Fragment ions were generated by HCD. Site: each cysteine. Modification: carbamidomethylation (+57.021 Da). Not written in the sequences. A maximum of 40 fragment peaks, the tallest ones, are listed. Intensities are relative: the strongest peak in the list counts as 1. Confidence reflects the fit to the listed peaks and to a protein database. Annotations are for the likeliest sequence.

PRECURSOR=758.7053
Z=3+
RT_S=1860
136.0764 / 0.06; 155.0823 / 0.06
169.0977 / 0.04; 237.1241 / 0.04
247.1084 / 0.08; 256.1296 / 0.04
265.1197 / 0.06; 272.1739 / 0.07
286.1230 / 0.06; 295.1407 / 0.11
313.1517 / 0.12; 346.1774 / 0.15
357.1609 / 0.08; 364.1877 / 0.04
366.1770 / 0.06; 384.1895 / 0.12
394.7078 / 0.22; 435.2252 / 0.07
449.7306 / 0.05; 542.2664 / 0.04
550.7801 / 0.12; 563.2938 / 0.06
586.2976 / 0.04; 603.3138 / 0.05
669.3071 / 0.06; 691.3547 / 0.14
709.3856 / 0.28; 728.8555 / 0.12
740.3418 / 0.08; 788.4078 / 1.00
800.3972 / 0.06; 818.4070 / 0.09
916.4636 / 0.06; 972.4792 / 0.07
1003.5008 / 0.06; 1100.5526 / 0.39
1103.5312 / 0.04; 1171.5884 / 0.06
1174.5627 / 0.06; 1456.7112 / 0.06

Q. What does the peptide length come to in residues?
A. 22 residues in total.

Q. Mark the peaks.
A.
272.17	y2
563.29	y4
691.35	y6
346.18	y6++
788.41	y7
394.71	y7++
916.46	y8
1003.50	y9
1100.55	y10
550.78	y10++
1171.59	y11
586.30	y11++
1456.71	y14
728.86	y14++
265.12	b2
364.19	b3
435.23	b4
603.31	b6
818.41	b8
972.48	b10
1103.53	b11
1174.56	b12
542.27	y10-NH3++
247.11	b2-H2O
800.40	b8-H2O
237.12	a2
155.08	PG internal
169.10	AP internal
256.13	PAS internal
286.12	PGM internal
295.14	SQP-H2O internal
313.15	SQP internal
357.16	PGMA internal
384.19	PASQ internal
136.08	Y immonium

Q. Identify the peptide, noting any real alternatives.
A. YTVAPASQPGMAPSQPGAYQPR
Match probability: 0.99

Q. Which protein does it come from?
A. Protein TFG (TFG, Q92734), residues 339 to 360.